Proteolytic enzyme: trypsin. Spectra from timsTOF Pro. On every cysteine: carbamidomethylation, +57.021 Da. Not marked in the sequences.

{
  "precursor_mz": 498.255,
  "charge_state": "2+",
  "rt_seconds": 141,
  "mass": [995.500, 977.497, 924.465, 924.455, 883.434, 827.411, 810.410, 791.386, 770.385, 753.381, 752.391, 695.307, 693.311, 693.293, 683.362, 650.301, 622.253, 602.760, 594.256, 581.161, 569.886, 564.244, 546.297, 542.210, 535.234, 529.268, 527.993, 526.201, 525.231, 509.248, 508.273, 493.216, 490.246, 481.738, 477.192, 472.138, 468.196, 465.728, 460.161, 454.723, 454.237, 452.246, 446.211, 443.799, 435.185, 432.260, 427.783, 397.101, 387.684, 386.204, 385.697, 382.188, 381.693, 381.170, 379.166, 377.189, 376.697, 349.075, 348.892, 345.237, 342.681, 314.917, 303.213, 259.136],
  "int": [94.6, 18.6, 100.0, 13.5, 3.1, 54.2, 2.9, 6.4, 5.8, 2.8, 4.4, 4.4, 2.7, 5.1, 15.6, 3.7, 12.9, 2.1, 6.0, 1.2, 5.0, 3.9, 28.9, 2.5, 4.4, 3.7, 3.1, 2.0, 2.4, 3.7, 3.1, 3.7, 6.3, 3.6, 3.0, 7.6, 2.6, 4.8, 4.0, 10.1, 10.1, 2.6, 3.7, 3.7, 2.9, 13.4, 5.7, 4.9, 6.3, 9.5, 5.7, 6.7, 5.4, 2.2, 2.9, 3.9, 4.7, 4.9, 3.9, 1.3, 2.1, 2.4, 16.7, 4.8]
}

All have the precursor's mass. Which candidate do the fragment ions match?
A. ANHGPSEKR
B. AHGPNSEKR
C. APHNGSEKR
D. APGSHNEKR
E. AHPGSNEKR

Final answer: D, APGSHNEKR.

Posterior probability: 99%
Fragment annotation: 303.213 -> y2+, 376.697 -> y6-H2O++, 377.189 -> y6-NH3++, 385.697 -> y6++, 432.260 -> y3+, 493.216 -> internal PGSHN, 509.248 -> internal HNEK, 529.268 -> y4-NH3+, 546.297 -> y4+, 564.244 -> b6+, 622.253 -> internal PGSHNE, 683.362 -> y5+, 693.293 -> b7+, 770.385 -> y6+, 827.411 -> y7+, 924.465 -> y8+, 995.500 -> precursor+